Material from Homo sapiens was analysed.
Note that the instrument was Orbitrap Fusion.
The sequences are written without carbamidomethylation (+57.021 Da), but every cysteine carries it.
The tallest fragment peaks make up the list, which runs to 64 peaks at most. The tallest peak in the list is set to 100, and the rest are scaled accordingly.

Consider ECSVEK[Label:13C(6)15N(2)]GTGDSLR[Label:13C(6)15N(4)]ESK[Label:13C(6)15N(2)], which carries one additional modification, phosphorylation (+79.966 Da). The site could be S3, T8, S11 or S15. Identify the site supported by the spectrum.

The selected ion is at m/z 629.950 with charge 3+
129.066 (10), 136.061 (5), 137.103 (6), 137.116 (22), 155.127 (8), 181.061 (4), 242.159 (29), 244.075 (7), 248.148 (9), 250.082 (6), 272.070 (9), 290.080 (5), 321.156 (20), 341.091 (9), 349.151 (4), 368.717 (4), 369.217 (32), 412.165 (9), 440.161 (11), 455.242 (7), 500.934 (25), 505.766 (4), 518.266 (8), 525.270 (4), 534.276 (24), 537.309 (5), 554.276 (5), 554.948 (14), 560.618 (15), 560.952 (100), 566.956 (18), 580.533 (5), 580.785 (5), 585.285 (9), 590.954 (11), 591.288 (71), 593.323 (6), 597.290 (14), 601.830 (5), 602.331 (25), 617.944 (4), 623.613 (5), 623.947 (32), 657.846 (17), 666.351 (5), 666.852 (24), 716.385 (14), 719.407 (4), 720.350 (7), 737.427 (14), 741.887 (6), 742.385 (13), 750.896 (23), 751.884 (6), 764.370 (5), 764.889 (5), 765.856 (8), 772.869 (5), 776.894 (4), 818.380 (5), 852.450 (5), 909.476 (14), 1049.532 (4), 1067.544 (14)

S3 accounts for y_10 2+ at 534.276, y_11 2+ at 602.331 and y_12 2+ at 666.852, which T8 cannot do. A modification at S3 accounts for y_6 2+ at 369.217, y_10 2+ at 534.276 and y_11 2+ at 602.331, whereas one at S11 does not. Agreement with y_2 at 242.159, y_6 2+ at 369.217 and y_11 2+ at 602.331 is found for S3 but not for S15. Localized to S3: ECS[Phospho]VEK[Label:13C(6)15N(2)]GTGDSLR[Label:13C(6)15N(4)]ESK[Label:13C(6)15N(2)].

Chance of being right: 0.99
Matched peaks: y_1-H2O 137.116; y_1 155.127; y_2 242.159; b_2-H2O 272.070; b_2 290.080; y_6 2+ 369.217; y_8 2+ 455.242; y_9 2+ 505.766; y_10-H2O 2+ 525.270; y_10 2+ 534.276; y_4 537.309; y_11-H2O 2+ 593.323; p-H3PO4 3+ 597.290; y_11 2+ 602.331; p-H2O 3+ 623.947; y_12-H2O 2+ 657.846; y_12 2+ 666.852; y_13 2+ 716.385; y_6 737.427; y_14-H3PO4 2+ 750.896; b_15-H3PO4 2+ 818.380; y_7 852.450; y_8 909.476; y_10-H2O 1049.532; y_10 1067.544